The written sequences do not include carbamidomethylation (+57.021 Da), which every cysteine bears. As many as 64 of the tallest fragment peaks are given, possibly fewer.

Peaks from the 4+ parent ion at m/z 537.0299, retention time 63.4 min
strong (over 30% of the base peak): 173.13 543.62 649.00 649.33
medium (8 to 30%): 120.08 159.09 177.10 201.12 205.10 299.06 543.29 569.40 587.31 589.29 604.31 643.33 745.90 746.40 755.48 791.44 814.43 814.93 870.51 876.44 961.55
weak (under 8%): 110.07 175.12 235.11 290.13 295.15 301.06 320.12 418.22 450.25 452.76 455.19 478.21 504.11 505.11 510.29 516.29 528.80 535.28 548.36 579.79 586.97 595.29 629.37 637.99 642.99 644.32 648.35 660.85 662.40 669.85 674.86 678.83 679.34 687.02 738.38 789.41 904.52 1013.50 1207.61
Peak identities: 175.12 [y1 +R], 589.29 [y4 +PWM], 295.15 [y4^2], 789.41 [y6 +SL], 876.44 [y7 +S], 1013.50 [y8 +H], 1207.61 [y10 +PP], 604.31 [y10^2], 660.85 [y11^2 +L], 745.90 [y13^2 +GL], 814.43 [y14^2 +H], 543.29 [y14^3], 586.97 [y15^3 +M], 649.00 [y16^3 +W], 201.12 [b2 +SL], 669.85 [b12-H2O^2], 173.13 [a2], 110.07 [imm H], 159.09 [imm W], 543.62 [y14^3 isotope], 649.33 [y16^3 isotope], 746.40 [y13^2 isotope], 814.93 [y14^2 isotope]
Plausible peptides:
* SLWMHGLLPPHSSLPWMR (confidence 99%)
Mods: none
Formula: C100H149N27O22S2
Calculated mass: 2144.0812 Da
Mass error: +4.3 ppm
Intensity explained: 61%
Protein: Ameloblastin (AMBN, Q9NP70)
Position in protein: 73-90
Species: Homo sapiens
Neutral mass: 2144.090 Da
Order taken from the database: S1-L2, G6-L7, S13-L14, P15-M17
Another precursor seems to contribute: IGLENFLLR/2 at m/z 537.82, with 548.36 [y4], 662.40 [y5], 791.44 [y6], 904.52 [y7], 961.55 [y8]

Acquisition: The specimen is from Homo sapiens. Fragmentation technique: HCD.